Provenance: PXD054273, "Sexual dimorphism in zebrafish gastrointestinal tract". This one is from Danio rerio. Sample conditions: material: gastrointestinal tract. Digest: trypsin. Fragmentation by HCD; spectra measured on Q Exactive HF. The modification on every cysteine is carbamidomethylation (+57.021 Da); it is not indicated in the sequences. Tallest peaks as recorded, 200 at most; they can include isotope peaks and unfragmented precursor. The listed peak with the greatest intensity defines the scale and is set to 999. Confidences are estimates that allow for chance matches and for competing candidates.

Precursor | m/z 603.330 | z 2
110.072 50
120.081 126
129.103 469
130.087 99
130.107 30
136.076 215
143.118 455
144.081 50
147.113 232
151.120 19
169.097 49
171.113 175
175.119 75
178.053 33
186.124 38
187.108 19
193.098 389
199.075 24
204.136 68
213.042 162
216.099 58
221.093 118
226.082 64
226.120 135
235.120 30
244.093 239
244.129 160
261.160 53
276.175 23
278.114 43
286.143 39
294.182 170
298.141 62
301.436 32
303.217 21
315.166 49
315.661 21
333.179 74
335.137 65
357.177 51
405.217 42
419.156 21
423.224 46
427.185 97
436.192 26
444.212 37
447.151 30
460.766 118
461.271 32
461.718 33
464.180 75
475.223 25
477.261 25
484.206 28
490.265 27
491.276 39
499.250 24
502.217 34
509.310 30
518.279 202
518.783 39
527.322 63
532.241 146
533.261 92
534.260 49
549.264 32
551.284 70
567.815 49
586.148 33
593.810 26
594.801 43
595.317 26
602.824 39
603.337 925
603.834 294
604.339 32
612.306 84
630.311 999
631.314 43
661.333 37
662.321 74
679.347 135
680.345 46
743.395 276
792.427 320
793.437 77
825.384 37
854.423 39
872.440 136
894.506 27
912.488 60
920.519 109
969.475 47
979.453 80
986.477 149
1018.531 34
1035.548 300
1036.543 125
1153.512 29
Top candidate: AVDKLQQEFK
Confidence: very strong
Other contenders: none close
Modified residues: none
Intensity explained: 36%
Backbone bonds with an ion: 9 of 9
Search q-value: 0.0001
From protein: Tetraspanin (cd151l, Q6P031)
Order taken from the database: none
Peak assignments:
mz,ion
147.113,y1
294.182,y2
423.224,y3
551.284,y4
679.347,y5
792.427,y6
920.519,y7
460.766,y7 2+
1035.548,y8
518.279,y8 2+
567.815,y9 2+
171.113,b2
286.143,b3
527.322,b5
912.488,b8
129.103,y1-H2O
130.087,y1-NH3
405.217,y3-H2O
661.333,y5-H2O
662.321,y5-NH3
1018.531,y8-NH3
509.310,b5-H2O
143.118,a2
499.250,internal LQQE
120.081,Imm-F
130.107,y1-H2O 13C
461.271,y7 2+ 13C
518.783,y8 2+ 13C
680.345,y5 13C
793.437,y6 13C
1036.543,y8 13C